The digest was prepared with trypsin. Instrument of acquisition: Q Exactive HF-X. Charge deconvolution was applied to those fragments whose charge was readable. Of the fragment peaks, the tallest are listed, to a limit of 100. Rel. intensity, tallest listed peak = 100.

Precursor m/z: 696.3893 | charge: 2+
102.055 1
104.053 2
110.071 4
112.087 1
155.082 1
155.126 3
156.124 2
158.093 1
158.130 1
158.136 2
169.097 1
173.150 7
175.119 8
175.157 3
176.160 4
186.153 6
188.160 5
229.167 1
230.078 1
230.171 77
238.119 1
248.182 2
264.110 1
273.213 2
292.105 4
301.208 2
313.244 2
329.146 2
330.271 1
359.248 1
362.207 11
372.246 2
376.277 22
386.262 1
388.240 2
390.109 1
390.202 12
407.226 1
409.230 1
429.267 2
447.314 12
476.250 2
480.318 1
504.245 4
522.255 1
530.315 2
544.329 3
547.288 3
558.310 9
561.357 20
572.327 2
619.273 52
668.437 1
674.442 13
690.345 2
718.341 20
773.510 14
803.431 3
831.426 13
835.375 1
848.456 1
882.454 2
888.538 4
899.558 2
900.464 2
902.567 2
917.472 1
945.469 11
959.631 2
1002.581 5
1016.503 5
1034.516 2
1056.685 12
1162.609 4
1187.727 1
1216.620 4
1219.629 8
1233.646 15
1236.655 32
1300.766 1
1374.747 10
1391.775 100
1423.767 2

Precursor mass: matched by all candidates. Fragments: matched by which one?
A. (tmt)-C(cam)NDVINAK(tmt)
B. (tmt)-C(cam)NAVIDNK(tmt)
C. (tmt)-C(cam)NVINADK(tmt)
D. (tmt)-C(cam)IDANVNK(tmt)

A fits best. Count the b and y ions that match: 14 for A, 6 for B, 6 for C and 4 for D.

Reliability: firm, 99%
Ions assigned: 230.171 tag ion, 329.146 int NDV, 359.248 y1-NH3, 362.207 a1, 376.277 y1, 390.202 b1, 447.314 y2, 476.250 a2, 504.245 b2, 544.329 y3-NH3, 561.357 y3, 619.273 b3, 674.442 y4, 690.345 a4, 718.341 b4, 773.510 y5, 803.431 a5, 831.426 b5, 888.538 y6, 917.472 a6, 945.469 b6, 1002.581 y7, 1016.503 b7, 1391.775 precursor